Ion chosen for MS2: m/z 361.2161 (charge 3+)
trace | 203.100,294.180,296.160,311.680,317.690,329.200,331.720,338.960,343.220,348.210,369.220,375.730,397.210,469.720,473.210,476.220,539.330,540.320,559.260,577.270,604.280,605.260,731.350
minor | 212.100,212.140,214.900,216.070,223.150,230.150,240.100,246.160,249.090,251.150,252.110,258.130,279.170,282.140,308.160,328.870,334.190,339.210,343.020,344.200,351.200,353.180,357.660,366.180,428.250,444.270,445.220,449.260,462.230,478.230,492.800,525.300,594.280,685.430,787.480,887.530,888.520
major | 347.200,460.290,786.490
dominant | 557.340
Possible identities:
  PPTTKPLTAR: 0.99
Elemental formula: C48H84N14O14 | Error: -2.5 ppm | Explained intensity: 55% | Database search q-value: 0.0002
Peak labels: 557.340 = y(5) | 347.200 = y(3) | 460.290 = y(4) | 786.490 = y(7) | 279.170 = y(5)++ | 492.800 = y(9)++ | 230.150 = int TK | 887.530 = y(8) | 525.300 = b(5) | 685.430 = y(6) | 212.140 = int TK-H2O | 444.270 = y(8)++ | 428.250 = int PTTK | 246.160 = y(2) | 540.320 = y(5)-NH3 | 311.680 = b(6)++ | 539.330 = y(5)-H2O | 296.160 = b(3) | 397.210 = b(4) | 343.220 = y(6)++

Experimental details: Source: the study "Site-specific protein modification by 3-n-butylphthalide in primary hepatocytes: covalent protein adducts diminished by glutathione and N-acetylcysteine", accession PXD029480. The specimen is from Rattus norvegicus. Peptides were produced with trypsin as the protease. The peptides were measured on Q Exactive HF-X.